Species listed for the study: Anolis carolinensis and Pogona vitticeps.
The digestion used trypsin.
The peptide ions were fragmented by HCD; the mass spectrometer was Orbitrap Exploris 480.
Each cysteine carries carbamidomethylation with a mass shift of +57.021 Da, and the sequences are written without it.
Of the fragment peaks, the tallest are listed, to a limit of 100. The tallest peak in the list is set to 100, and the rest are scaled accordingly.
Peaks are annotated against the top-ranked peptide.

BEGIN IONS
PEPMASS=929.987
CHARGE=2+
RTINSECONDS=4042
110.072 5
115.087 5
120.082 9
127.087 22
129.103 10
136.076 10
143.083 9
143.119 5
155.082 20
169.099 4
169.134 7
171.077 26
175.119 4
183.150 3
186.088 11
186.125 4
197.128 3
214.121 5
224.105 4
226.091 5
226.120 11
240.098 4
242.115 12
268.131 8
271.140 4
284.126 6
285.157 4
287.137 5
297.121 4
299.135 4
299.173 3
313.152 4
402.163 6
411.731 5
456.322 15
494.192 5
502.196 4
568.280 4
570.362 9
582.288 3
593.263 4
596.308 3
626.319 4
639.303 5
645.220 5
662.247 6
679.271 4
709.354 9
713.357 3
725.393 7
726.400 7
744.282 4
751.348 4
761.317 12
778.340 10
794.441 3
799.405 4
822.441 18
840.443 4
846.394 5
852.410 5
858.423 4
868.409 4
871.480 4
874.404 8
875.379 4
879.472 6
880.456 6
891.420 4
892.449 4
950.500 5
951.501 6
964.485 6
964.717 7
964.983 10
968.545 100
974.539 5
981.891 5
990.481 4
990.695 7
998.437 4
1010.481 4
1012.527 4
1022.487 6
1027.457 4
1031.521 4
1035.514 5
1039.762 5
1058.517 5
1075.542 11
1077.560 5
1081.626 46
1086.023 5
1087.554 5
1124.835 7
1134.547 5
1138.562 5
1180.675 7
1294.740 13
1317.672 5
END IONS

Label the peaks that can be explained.
456.322 y4, 570.362 y5, 968.545 y9, 1081.626 y10, 1294.740 y12, 186.088 b2, 287.137 b3, 402.163 b4, 679.271 b6, 778.340 b7, 891.420 b8, 129.103 y1-H2O, 662.247 b6-NH3, 761.317 b7-NH3, 874.404 b8-NH3, 494.192 int. NTDY, 136.076 imm(Y)

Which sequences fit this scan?
ANTDYNVLPATENPVLK
Conf.: 99%

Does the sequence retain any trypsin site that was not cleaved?
None.

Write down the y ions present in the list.
y4, y5, y9, y10 and y12.

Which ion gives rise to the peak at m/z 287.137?
Ion: b3. m/z: 287.137. Corresponds to the first 3 residues (ANT), charge 1+.